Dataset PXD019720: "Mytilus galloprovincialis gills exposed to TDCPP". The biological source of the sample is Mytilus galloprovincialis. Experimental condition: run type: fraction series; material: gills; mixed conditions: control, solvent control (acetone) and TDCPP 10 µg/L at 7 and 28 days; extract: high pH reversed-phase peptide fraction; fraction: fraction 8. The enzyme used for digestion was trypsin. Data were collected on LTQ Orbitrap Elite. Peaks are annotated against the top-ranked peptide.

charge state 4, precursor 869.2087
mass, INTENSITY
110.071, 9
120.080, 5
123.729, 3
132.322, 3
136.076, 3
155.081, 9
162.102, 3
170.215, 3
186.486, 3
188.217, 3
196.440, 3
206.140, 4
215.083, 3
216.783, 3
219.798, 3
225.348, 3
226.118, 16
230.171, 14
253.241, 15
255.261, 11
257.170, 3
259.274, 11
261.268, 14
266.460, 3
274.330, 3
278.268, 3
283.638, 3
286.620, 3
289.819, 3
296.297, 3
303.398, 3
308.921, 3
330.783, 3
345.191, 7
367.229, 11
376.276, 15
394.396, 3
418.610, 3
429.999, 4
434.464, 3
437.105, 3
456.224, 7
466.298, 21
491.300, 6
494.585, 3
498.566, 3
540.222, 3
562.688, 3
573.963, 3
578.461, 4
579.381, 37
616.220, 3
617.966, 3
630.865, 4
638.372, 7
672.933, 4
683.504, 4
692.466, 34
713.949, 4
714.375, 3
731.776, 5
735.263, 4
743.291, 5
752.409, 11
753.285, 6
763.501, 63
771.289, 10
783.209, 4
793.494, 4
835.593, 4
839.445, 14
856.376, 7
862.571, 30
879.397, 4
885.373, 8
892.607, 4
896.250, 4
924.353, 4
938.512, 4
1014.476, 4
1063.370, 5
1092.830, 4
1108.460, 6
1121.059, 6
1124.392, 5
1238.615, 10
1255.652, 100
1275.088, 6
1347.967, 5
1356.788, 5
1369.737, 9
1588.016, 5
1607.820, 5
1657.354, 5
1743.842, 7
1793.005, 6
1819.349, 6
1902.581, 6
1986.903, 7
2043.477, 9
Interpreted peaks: 110.071 (imm. H) | 120.080 (imm. F) | 136.076 (imm. Y) | 155.081 (PG internal) | 226.118 (PGA internal) | 230.171 (tag ion) | 367.229 (b1) | 376.276 (y1) | 466.298 (b2) | 491.300 (y2) | 579.381 (b3) | 638.372 (y3) | 692.466 (b4) | 752.409 (y4) | 763.501 (b5) | 839.445 (y5) | 862.571 (b6) | 938.512 (y6) | 1238.615 (y9-NH3) | 1255.652 (y9)
Candidate: [TMT6plex]-HVILAVPGAFTPGC[Carbamidomethyl]SMTHLPGYVSNFDK[TMT6plex] (prob. 90%)
Chemical formula: C153[13C]8H247N37[15N]2O42S2 | Precursor mass error: +0.4 ppm | Matched intensity: 52% | Organism: Mytilus galloprovincialis